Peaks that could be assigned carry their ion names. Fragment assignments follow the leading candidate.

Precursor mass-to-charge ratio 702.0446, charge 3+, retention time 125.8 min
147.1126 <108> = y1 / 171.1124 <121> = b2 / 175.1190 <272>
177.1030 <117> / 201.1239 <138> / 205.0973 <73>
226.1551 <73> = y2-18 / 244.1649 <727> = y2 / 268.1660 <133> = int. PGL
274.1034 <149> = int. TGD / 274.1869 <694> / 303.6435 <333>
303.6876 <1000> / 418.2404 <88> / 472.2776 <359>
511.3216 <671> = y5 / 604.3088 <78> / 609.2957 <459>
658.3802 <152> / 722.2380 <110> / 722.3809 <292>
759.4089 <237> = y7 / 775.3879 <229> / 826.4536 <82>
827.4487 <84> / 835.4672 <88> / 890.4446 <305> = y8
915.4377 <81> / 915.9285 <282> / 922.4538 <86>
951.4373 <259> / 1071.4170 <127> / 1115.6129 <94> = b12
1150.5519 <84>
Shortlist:
* LGAGFIVALTGDVMTM[Oxidation]PGLPK (prob. 0.85)
PTMs: oxidation on M16
Molecular formula: C95H158N22O27S2
Precursor error: +0.5 ppm
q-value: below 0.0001
Precursor neutral mass: 2103.112 Da

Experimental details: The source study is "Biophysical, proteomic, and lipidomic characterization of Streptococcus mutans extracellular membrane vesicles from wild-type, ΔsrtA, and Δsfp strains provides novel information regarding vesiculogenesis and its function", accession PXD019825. Organism of origin: Streptococcus mutans serotype C. Conditions of this sample: material: cytoplasmic membrane; medium: Terleckyj defined medium; genotype: wild type. The peptides result from digestion with trypsin. Source instrument: Q Exactive HF.